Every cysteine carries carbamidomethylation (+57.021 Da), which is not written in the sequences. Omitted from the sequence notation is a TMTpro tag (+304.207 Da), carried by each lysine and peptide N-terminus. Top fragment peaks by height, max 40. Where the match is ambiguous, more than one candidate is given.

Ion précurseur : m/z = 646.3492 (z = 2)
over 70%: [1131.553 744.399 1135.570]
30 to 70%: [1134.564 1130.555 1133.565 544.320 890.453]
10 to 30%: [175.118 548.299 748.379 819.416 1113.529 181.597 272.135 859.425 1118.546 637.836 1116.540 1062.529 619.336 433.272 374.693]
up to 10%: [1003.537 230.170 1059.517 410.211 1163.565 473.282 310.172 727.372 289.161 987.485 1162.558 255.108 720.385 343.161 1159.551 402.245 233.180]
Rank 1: QDAEAAINR
Reliability: very high
Lower-ranked matches: none close
PTMs: only the fixed ones | Monoisotopic mass: 1290.6853 Da | Cleavages seen: 8 of 8 | Protein match: Ferritin heavy chain (Fth1, P09528) | Location: 15-23 | Precursor neutral mass: 1290.684 Da | Termini: one end was not made by the enzyme | Order taken from the database: none
Explained peaks:
175.118 y1+
272.135 y2-NH3+
289.161 y2+
343.161 int AEAA
402.245 y3+
433.272 b1+
473.282 y4+
544.320 y5+
548.299 b2+
619.336 b3+
637.836 parent-NH3++
720.385 a4+
727.372 y7-NH3+
744.399 y7+
748.379 b4+
819.416 b5+
859.425 y8+
890.453 b6+
1003.537 b7+

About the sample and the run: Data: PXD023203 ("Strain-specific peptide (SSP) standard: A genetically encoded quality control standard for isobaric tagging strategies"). The sample analysed here came from Mus musculus. Conditions of this sample: material: liver; mixed channels: liver from 8 mouse strains (129S1/SvImJ, A/J, C57BL/6J, CAST/EiJ, NOD/ShiLtJ, NZO/HlLtJ, PWK/PhJ, WSB/EiJ). Digestion enzyme: trypsin. Spectra were recorded on Orbitrap Eclipse using HCD fragmentation.